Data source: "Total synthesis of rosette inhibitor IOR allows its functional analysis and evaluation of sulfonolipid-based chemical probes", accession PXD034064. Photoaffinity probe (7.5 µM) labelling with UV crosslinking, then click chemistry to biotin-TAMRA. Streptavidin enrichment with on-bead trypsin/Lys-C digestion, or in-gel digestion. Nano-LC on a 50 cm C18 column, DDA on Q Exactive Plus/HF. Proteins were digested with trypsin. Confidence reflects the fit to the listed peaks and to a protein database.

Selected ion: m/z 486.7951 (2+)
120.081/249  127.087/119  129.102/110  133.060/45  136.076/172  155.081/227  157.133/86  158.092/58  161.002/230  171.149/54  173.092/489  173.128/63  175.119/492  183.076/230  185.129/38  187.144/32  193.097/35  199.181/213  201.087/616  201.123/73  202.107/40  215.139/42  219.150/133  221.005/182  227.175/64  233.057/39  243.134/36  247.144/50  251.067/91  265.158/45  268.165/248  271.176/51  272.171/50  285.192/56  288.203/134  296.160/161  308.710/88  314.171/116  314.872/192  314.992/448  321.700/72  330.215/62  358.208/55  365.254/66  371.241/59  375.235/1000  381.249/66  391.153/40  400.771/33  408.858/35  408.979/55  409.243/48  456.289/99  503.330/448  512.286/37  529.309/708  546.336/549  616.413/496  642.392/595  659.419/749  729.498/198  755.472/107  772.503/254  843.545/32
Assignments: [(175.119, "y1"), (288.203, "y2"), (375.235, "y3"), (546.336, "y4"), (659.419, "y5"), (330.215, "y5(2+)"), (772.503, "y6"), (843.545, "y7"), (201.087, "b2"), (314.171, "b3"), (158.092, "y1-NH3"), (271.176, "y2-NH3"), (358.208, "y3-NH3"), (529.309, "y4-NH3"), (265.158, "y4-NH3(2+)"), (642.392, "y5-NH3"), (321.700, "y5-NH3(2+)"), (755.472, "y6-NH3"), (183.076, "b2-H2O"), (296.160, "b3-H2O"), (409.243, "b4-H2O"), (173.092, "a2"), (157.133, "int(AI-CO)"), (173.128, "int(SI-CO)"), (185.129, "int(AI)"), (199.181, "int(IL-CO)"), (201.123, "int(SI)"), (227.175, "int(IL)"), (285.192, "int(LK[Carbamyl])")]
Best match: EAILK[Carbamyl]SIR, very likely, 85%
Molecular formula: C42H77N13O13
Theoretical neutral mass: 971.5764 Da
Explained intensity: 61%
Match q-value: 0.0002
Neutral mass: 971.576 Da